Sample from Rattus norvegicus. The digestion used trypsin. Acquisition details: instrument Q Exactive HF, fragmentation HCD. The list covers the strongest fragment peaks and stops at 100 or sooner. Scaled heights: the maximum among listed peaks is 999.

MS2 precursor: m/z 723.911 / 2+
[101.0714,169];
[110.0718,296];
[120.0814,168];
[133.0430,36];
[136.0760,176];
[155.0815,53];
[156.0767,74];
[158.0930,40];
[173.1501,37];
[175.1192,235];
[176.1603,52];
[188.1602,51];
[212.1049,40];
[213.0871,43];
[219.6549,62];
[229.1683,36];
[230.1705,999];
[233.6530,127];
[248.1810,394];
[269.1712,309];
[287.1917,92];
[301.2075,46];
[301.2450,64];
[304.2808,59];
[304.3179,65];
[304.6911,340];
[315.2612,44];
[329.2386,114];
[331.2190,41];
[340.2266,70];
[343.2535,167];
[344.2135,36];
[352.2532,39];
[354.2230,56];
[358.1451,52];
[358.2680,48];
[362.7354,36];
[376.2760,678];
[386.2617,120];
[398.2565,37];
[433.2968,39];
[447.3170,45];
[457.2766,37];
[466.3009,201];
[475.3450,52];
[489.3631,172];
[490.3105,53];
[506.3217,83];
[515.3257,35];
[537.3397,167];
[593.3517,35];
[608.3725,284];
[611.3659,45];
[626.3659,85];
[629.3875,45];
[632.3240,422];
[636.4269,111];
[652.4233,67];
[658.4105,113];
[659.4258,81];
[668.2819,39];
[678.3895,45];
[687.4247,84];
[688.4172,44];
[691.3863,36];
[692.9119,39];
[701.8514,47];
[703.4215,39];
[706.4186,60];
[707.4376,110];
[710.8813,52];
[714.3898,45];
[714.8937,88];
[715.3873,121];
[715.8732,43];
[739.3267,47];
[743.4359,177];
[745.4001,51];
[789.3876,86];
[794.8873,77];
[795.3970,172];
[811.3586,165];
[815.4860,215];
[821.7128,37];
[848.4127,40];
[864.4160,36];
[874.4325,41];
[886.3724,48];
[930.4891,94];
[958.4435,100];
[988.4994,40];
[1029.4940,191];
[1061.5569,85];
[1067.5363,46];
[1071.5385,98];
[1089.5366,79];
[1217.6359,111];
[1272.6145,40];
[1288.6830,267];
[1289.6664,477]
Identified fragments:
376.2760 y1 +K(tmt)
489.3631 y2 +L
652.4233 y3 +Y
815.4860 y4 +Y
1061.5569 y6 +MD
287.1917 b1 +(tmt)-G
386.2617 b2 +V
632.3240 b4 +MD
795.3970 b5 +Y
958.4435 b6 +Y
1071.5385 b7 +L
358.2680 a2
714.8937 precursor-H2O^2
715.3873 precursor-NH3^2
136.0760 imm(Y)
230.1705 whole tag
Interpretation: (tmt)-GVMDYYLK(tmt), probability 99%
Mods: a TMT 6/10/11-plex tag on the N-terminus and a TMT 6/10/11-plex tag on K8; Formula: C62[13C]8H109N11[15N]2O17S; Theoretical neutral mass: 1445.7994 Da; Explained intensity: 32%; From protein: Zinc finger and BTB domain-containing protein 7A (Zbtb7a, Q9QZ48); Protein's organism: Rattus norvegicus; Residues whose order the peaks leave open: M3-D4